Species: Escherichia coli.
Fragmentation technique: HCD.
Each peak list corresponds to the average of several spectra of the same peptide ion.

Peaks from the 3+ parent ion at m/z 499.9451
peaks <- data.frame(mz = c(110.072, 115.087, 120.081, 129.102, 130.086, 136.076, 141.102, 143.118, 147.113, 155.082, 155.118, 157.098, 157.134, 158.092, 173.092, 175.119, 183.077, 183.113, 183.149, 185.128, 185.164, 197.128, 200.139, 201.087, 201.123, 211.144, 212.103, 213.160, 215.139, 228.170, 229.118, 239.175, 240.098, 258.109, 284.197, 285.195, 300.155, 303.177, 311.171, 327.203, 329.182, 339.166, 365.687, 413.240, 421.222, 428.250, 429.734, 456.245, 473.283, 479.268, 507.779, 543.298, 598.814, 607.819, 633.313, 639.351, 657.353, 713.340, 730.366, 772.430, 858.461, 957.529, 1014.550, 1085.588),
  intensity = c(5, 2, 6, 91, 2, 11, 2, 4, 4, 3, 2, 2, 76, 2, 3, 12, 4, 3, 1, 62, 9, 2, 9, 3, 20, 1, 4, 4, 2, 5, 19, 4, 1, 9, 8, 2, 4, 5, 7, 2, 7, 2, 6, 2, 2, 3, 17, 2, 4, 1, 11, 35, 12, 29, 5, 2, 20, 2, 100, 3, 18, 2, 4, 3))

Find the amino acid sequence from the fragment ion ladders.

The precursor at m/z 499.9451 with charge 3+ has a neutral mass of 1496.813 Da.

From a start of water plus a proton (19.018), the y ions read from the C-terminal end:
y1 175.119: +156.101 = R
y ion 303.177: +128.058 = a gap (could be Q, or A + G, in either order)
y ion 473.283: +170.106 = a gap (could be A + V, or G + L/I, in either order)
y ion 633.313: +160.030 = a gap (could be C + G, in either order)
y ion 730.366: +97.053 = P
y ion 858.461: +128.095 = K
y ion 957.529: +99.068 = V
y ion 1014.550: +57.021 = G
y ion 1085.588: +71.038 = A
The last y ion falls 412.23 short of MH+, which corresponds to unidentified residues

b series from the N-terminal end, starting value H+ (1.007):
b2 185.128: +184.121 = a gap (could be A + L/I, in either order)
b3 284.197: +99.069 = V
b4 413.240: +129.043 = E

That gives [184.121 Da]VEAGVKP[160.030 Da][170.106 Da][128.058 Da]R; these steps do not settle the rest.

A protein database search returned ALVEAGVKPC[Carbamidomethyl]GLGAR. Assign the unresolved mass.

- AL: calculated 184.121, observed 184.121
- C[Carbamidomethyl]: calculated 160.031, observed 160.030
- GL: calculated 170.106, observed 170.106
- GA: calculated 128.059, observed 128.058
The whole peptide comes to 1496.813 Da, against 1496.813 measured.

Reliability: 0.99
Fragment matches:
- GV-CO internal, 129.102
- GV internal, 157.098
- a2, 157.134
- y1-NH3, 158.092
- EA-CO internal, 173.092
- y1, 175.119
- EA-H2O internal, 183.077
- b2, 185.128
- LV-CO internal, 185.164
- EA internal, 201.087
- VE-CO internal, 201.123
- LV internal, 213.160
- VK internal, 228.170
- VE internal, 229.118
- EAG-H2O internal, 240.098
- EAG internal, 258.109
- b3, 284.197
- GVK internal, 285.195
- VEA internal, 300.155
- y3, 303.177
- y7^2, 365.687
- b4, 413.240
- y8-NH3^2, 421.222
- y8^2, 429.734
- y5, 473.283
- y9^2, 479.268
- y10^2, 507.779
- y11^2, 543.298
- y12-H2O^2, 598.814
- y12^2, 607.819
- y6, 633.313
- y13^2, 657.353
- y7-NH3, 713.340
- y7, 730.366
- y8, 858.461
- y9, 957.529
- y10, 1014.550
- y11, 1085.588